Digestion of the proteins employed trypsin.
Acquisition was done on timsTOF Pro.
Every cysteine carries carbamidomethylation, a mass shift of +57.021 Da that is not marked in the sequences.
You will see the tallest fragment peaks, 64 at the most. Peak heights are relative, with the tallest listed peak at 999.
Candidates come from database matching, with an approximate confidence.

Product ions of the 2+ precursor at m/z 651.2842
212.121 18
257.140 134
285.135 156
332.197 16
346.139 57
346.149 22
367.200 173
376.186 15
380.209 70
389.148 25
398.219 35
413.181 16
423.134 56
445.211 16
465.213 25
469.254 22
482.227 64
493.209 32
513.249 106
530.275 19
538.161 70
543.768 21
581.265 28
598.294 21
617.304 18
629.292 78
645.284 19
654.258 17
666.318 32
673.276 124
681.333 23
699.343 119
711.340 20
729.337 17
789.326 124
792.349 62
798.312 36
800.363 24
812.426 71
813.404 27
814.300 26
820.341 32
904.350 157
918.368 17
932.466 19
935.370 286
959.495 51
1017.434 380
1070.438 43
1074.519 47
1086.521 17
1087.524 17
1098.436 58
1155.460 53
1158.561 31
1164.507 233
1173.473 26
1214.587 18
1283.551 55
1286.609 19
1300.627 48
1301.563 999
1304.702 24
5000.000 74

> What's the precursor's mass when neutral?
The expression (m/z − 1.00728) × 2 evaluates to 1300.554 Da.

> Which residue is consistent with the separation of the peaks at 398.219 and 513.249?
Here the gap is 115.030, a match for aspartate (D) with its residue mass of 115.027.

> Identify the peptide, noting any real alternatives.
HFLDCFDYGK - 99%

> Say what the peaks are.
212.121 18 ?
257.140 134 a2
285.135 156 b2
332.197 16 ?
346.139 57 ?
346.149 22 ?
367.200 173 y3
376.186 15 int. FLD
380.209 70 b3-18
389.148 25 int. LDC
398.219 35 b3
413.181 16 ?
423.134 56 int. DCF
445.211 16 ?
465.213 25 ?
469.254 22 ?
482.227 64 y4
493.209 32 ?
513.249 106 b4
530.275 19 ?
538.161 70 int. DCFD
543.768 21 ?
581.265 28 ?
598.294 21 ?
617.304 18 ?
629.292 78 y5
645.284 19 a5
654.258 17 ?
666.318 32 ?
673.276 124 b5
681.333 23 ?
699.343 119 ?
711.340 20 ?
729.337 17 ?
789.326 124 y6
792.349 62 a6
798.312 36 ?
800.363 24 ?
812.426 71 ?
813.404 27 ?
814.300 26 ?
820.341 32 b6
904.350 157 y7
918.368 17 ?
932.466 19 ?
935.370 286 b7
959.495 51 ?
1017.434 380 y8
1070.438 43 a8
1074.519 47 ?
1086.521 17 ?
1087.524 17 ?
1098.436 58 b8
1155.460 53 b9
1158.561 31 ?
1164.507 233 y9
1173.473 26 ?
1214.587 18 ?
1283.551 55 ?
1286.609 19 ?
1300.627 48 ?
1301.563 999 prec
1304.702 24 ?
5000.000 74 ?

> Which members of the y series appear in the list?
y3, y4, y5, y6, y7, y8 and y9.

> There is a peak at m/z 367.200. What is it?
m/z 367.200 is identified as y3, representing the last 3 residues (YGK), charge 1+.

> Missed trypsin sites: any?
No.

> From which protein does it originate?
EF-hand domain-containing protein (XAT740_LOCUS16518, A0A814LGG3, Adineta ricciae), residues 161 to 170 (not unique: other genes encoding it, 2).